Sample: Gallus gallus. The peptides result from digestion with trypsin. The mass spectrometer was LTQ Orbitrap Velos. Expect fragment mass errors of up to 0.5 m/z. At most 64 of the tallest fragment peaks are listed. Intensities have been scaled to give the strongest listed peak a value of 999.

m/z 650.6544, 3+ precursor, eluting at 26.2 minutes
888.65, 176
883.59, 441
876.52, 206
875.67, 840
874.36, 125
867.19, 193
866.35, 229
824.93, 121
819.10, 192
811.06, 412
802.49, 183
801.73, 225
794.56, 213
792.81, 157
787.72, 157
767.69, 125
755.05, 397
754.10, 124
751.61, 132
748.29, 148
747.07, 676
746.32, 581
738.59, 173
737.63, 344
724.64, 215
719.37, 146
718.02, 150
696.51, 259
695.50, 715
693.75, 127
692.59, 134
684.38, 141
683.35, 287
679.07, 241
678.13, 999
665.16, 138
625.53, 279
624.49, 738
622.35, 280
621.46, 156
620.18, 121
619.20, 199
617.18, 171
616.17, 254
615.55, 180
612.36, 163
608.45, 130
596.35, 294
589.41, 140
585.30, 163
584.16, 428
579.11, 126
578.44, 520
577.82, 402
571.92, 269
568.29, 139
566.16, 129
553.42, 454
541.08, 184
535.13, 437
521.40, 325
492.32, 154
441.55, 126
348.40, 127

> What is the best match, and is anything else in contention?
SLEEHSPEC(cam)SVAAHIKR [high]

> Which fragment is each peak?
553.42 is y_4, 624.49 is y_5, 695.50 is y_6, 794.56 is y_7, 441.55 is y_8 2+, 521.40 is y_9 2+, 678.13 is y_12 2+, 746.32 is y_13 2+, 811.06 is y_14 2+, 875.67 is y_15 2+, 584.16 is y_15 3+, 596.35 is b_5, 683.35 is b_6, 535.13 is b_9 2+, 888.65 is b_16 2+, 625.53 is y_5 13C, 684.38 is b_6 13C, 696.51 is y_6 13C

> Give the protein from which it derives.
Dynein light chain (DYL2, E1C5T9), residues 28 to 44.

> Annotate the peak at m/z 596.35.
Peak m/z 596.35 -> b_5: the first 5 residues (SLEEH), charge 1+.